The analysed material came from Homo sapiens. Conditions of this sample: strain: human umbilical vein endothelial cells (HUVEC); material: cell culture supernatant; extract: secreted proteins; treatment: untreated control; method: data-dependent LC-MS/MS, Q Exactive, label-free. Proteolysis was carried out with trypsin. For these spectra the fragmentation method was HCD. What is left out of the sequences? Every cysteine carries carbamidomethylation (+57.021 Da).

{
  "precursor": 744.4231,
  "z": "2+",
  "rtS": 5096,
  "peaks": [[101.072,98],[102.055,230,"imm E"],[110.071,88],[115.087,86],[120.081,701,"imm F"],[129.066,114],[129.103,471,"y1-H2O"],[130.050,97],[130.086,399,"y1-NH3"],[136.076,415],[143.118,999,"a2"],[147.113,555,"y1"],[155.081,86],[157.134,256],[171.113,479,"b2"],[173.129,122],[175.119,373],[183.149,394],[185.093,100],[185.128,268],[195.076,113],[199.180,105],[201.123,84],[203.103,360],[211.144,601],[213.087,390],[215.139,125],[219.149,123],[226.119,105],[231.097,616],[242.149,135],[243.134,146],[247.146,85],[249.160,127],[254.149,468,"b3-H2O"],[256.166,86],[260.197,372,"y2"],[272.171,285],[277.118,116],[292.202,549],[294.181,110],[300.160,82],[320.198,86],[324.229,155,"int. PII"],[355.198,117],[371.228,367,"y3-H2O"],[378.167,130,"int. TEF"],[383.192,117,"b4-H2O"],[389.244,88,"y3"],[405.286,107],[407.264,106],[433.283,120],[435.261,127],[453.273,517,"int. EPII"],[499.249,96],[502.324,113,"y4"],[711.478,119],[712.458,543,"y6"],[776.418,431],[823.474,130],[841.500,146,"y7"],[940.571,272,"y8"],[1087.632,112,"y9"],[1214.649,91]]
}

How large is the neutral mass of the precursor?
In daltons, 1486.832, from (m/z − 1.00728) × 2.

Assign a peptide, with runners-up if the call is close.
GLTEFVEPIIQ(deam)IK (confidence 99%)